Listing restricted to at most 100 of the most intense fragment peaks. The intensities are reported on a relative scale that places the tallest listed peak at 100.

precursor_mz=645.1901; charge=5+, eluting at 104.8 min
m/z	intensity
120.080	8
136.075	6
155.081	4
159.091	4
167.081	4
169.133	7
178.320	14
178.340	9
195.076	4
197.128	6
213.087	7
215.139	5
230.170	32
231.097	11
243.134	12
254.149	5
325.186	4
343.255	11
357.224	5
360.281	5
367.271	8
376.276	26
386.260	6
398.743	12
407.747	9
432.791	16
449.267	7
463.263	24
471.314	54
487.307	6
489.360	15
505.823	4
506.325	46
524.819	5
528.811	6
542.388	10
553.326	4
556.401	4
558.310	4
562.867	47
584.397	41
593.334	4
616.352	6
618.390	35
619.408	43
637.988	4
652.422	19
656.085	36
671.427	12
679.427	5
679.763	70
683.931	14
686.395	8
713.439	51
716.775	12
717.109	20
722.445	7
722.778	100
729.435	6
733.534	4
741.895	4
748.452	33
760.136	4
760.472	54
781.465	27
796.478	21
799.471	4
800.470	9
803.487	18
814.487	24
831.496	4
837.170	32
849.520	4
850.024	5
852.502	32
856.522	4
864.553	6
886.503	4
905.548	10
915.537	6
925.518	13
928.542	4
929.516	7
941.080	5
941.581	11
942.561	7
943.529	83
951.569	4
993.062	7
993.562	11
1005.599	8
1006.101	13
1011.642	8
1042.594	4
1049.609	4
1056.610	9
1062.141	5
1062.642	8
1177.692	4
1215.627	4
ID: [TMT6plex]-LQLETEIEALK[TMT6plex]EELLFMK[TMT6plex]K[TMT6plex]
Est. probability: 0.99
Alternative assignments: -
Modifications: a TMT 6/10/11-plex tag on the N-terminus, a TMT 6/10/11-plex tag on K11, a TMT 6/10/11-plex tag on K18 and a TMT 6/10/11-plex tag on K19; Theoretical neutral mass: 3220.9168 Da; Error: -0.8 ppm; Backbone bonds with an ion: 18 of 18; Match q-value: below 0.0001; Observed mass: 3220.914 Da
Peak annotations: 722.778: y12+++ | 943.529: b6 | 679.763: y11+++ | 760.472: y13+++ | 471.314: b2 | 713.439: b4 | 562.867: y5++ | 506.325: y4++ | 619.408: y6++ | 584.397: b3 | 656.085: y10+++ | 618.390: y9+++ | 748.452: y8++ | 230.170: cleaved tag | 837.170: y15+++ | 376.276: y1 | 814.487: b5 | 796.478: b5-H2O | 803.487: y14+++ | 432.791: y3++ | 683.931: y7++ | 925.518: b6-H2O | 243.134: internal LE | 671.427: internal EALK[TMT6plex] | 993.562: b13++ isotope | 231.097: internal ET | 343.255: b1 | 542.388: internal ALK[TMT6plex] | 1056.610: b7 | 1011.642: y4 | 367.271: y2++ | 120.080: Imm-F | 213.087: internal ET-H2O | 993.062: b13++ | 616.352: internal K[TMT6plex]EE | 915.537: a6 | 487.307: internal K[TMT6plex]E | 729.435: internal LK[TMT6plex]EE | 215.139: internal LE-CO | 1049.609: b14++ | 556.401: a3 | 928.542: b12++ | 733.534: y2

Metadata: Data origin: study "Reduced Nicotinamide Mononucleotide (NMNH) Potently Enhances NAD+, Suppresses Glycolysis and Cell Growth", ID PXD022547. Species: Homo sapiens. The sample: material: cultured cells. Digestion enzyme: trypsin. Acquisition details: instrument Orbitrap Fusion Lumos, fragmentation HCD.